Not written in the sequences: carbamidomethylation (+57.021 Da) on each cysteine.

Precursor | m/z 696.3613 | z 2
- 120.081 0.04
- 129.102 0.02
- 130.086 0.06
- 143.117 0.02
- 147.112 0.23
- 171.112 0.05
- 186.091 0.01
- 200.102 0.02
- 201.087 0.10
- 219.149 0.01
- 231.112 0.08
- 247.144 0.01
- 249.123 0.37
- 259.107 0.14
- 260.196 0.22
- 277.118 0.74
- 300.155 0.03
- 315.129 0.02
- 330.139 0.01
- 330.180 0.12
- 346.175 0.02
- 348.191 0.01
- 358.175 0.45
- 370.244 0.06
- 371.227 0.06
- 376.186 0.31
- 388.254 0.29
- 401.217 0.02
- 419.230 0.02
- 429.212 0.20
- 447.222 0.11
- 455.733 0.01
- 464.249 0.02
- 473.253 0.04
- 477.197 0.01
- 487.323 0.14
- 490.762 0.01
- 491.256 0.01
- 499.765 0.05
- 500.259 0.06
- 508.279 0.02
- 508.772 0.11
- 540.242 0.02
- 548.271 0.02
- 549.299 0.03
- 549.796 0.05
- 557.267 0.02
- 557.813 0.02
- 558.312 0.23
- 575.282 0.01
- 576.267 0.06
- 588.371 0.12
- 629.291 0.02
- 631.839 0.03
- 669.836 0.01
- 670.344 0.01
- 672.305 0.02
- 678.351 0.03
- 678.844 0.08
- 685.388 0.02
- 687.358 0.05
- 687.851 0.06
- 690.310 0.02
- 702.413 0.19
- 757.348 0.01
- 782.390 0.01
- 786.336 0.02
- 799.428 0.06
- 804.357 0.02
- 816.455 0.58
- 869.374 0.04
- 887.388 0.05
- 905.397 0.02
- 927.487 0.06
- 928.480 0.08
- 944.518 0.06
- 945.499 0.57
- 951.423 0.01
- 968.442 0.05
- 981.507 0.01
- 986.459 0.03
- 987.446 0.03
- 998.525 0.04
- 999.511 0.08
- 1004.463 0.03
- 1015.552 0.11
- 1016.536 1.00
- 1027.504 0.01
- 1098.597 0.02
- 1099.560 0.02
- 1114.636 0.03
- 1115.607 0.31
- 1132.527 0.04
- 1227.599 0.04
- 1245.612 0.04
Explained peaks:
y1 +K: 147.112
y2 +I: 260.196
y3 +Q: 388.254
y4 +V: 487.323
y5 +T: 588.371
y6 +N: 702.413
y7 +N: 816.455
y8 +Q(deam): 945.499
y8^2+: 473.253
y9 +A: 1016.536
y9^2+: 508.772
y10 +V: 1115.607
y11^2+ +F: 631.839
b2 +EF: 277.118
b3 +V: 376.186
b4 +A: 447.222
b5 +Q(deam): 576.267
b6 +N: 690.310
b7 +N: 804.357
b8 +T: 905.397
b9 +V: 1004.463
b10 +Q: 1132.527
b11 +I: 1245.612
y1-18: 129.102
y1-17: 130.086
y3-18: 370.244
y3-17: 371.227
y6-17: 685.388
y7-17: 799.428
y8-18: 927.487
y8-17: 928.480
y8-18^2+: 464.249
y9-18: 998.525
y9-17: 999.511
y9-18^2+: 499.765
y9-17^2+: 500.259
y10-18^2+: 549.299
y10-17^2+: 549.796
b2-18: 259.107
b3-18: 358.175
b4-18: 429.212
b7-18: 786.336
b8-18: 887.388
b9-18: 986.459
b9-17: 987.446
b11-18: 1227.599
a2: 249.123
a3: 348.191
a4: 419.230
a5: 548.271
precursor-18^2+: 687.358
precursor-17^2+: 687.851
int(VA-28): 143.117
int(VA): 171.112
int(AQ(deam)): 201.087
int(FV-28): 219.149
int(FV): 247.144
int(VAQ(deam)): 300.155
int(AQ(deam)N): 315.129
int(NNT): 330.139
immonium F: 120.081
Ranking:
* EFVAQ(deam)NNTVQIK (prob. 95%)
* EFVAQN(deam)NTVQIK (prob. 5%)
Same sequence; the site is what is uncertain.
Modified residues: deamidation on Q5; Molecular formula: C61H98N16O21; Calculated mass: 1390.7092 Da; Error: -0.9 ppm; Bonds covered: 11 of 11; From protein: Protein VAC14 homolog (VAC14, Q08AM6); Measured neutral mass: 1390.708 Da; Stretches of unproven order: none

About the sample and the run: organism=Homo sapiens. The digesting enzyme was trypsin. Fragmentation | HCD.